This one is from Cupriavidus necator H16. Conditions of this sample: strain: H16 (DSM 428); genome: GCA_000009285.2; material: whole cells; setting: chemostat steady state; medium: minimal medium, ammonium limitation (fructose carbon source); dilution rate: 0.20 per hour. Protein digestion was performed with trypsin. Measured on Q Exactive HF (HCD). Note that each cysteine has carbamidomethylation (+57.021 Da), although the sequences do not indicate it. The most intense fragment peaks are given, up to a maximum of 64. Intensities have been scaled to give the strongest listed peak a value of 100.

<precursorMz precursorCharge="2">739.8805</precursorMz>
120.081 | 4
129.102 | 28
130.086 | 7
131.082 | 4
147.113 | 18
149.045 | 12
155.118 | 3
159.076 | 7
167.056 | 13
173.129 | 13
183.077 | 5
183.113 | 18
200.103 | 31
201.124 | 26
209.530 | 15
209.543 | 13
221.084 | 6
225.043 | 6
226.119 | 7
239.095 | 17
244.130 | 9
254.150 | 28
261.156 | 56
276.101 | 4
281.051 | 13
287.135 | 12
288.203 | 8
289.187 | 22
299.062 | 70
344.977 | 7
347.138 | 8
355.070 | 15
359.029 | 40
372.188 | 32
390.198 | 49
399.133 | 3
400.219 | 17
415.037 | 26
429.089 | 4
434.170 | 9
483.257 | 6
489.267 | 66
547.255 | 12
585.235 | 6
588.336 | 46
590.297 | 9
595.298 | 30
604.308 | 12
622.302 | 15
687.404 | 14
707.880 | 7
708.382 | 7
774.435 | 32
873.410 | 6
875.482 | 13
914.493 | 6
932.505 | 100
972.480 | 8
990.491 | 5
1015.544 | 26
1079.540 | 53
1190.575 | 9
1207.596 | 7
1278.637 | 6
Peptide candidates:
- LSAQM[Oxidation]GTSVVVENK (high)
Formula: C61H107N17O23S
Calculated mass: 1477.7446 Da
Mass error: +1.2 ppm
Intensity explained: 71%
Bond coverage: 12 of 13
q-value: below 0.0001
Neutral mass: 1477.746 Da
Stretches of unproven order: L1-S2
Fragment annotation:
- 129.102: y1-H2O
- 130.086: y1-NH3
- 131.082: int. SA-CO
- 147.113: y1
- 159.076: int. SA
- 173.129: a2
- 183.113: b2-H2O
- 200.103: int. AQ
- 201.124: b2
- 244.130: y2-NH3
- 254.150: b3-H2O
- 261.156: y2
- 276.101: int. QM[Oxidation]
- 287.135: int. SAQ
- 347.138: int. AQM[Oxidation]
- 372.188: y3-H2O
- 390.198: y3
- 400.219: b4
- 434.170: int. SAQM[Oxidation]
- 483.257: b5-CH4SO
- 489.267: y4
- 547.255: b5
- 588.336: y5
- 595.298: y11-H2O²⁺
- 604.308: y11²⁺
- 687.404: y6
- 707.880: parent-CH4SO²⁺
- 708.382: parent-CH4SO²⁺ iso1
- 774.435: y7
- 873.410: b9-H2O
- 875.482: y8
- 914.493: y9-H2O
- 932.505: y9
- 972.480: b10-H2O
- 990.491: b10
- 1015.544: y10-CH4SO
- 1079.540: y10
- 1190.575: y11-NH3
- 1207.596: y11
- 1278.637: y12